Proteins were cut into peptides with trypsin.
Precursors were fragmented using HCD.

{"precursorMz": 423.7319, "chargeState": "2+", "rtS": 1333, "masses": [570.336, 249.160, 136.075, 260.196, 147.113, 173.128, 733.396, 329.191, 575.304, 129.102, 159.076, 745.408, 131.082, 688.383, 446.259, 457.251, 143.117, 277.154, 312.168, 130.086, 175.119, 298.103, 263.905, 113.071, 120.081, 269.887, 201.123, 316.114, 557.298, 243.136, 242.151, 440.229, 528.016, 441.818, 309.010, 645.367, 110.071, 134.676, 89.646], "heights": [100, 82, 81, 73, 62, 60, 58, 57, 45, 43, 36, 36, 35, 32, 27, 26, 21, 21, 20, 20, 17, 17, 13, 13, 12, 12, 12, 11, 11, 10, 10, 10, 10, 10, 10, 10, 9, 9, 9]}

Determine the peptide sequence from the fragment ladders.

The precursor ion (m/z 423.7319, charge 2+) has a neutral mass of 845.449 Da.

The y-ion series, read from the C-terminus, with a start of 19.018 (water plus a proton):
y1 147.113: +128.095 = K
y2 260.196: +113.083 = L/I
y? 446.259: +186.063 = possibly W, or A + D, or E + G (order not shown)
y? 575.304: +129.045 = E
y? 688.383: +113.079 = L/I
y? 745.408: +57.025 = G
Last y ion to whole peptide (MH+): 101.05 = T

From these steps alone: TGLE[186.063 Da]LK. Read L as L or I.

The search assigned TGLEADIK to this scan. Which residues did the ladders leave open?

186.063: AD, 186.064 by calculation
The peptide's calculated mass is 845.449 Da.

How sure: high
Assignments: y1 at 147.11, y2 at 260.20, y4 at 446.26, y5 at 575.30, y6 at 688.38, y7 at 745.41, b2 at 159.08, y1-H2O at 129.10, y1-NH3 at 130.09, y5-H2O at 557.30, a2 at 131.08, int(EAD-H2O) at 298.10, int(EAD) at 316.11